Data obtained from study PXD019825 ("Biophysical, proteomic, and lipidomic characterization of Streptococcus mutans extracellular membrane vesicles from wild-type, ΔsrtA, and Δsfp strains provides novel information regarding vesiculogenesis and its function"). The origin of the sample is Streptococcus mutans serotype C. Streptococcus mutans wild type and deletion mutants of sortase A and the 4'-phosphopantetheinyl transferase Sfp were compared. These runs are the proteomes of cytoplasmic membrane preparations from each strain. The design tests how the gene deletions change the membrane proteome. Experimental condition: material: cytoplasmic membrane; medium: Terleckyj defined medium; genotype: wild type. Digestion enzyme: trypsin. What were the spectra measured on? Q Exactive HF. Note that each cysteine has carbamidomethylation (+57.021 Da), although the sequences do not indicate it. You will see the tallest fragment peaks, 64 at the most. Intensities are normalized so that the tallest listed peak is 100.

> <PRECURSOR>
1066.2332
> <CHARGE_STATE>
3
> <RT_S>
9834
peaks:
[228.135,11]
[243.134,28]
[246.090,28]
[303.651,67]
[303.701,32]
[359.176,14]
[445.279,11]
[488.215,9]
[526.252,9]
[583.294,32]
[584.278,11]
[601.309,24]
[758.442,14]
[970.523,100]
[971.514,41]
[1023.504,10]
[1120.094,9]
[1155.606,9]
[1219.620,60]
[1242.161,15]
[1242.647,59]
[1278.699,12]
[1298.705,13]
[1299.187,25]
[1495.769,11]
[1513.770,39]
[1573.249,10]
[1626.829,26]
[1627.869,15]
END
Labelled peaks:
- y4, 445.28
- y7 +ALE, 758.44
- y9 +PD, 970.52
- y23^2, 1242.16
- y24^2 +I, 1298.71
- b2 +EL, 243.13
- b4 +MN, 488.22
- b5 +L, 601.31
- b5-H2O, 583.29
- b5-NH3, 584.28
- internal LMN, 359.18
- internal PDALE, 526.25
Call: ELMNLISSAIADSLREQELIPDALENLAK
Conf.: high, 90%
Modified residues: none | Calculated mass: 3195.6697 Da | Precursor mass error: +2.5 ppm | Explained intensity: 37% | Bonds covered: 7 of 28 | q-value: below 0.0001 | From protein: DNA mismatch repair protein MutL (mutL, A0AAX1K1X2) | Precursor neutral mass: 3195.678 Da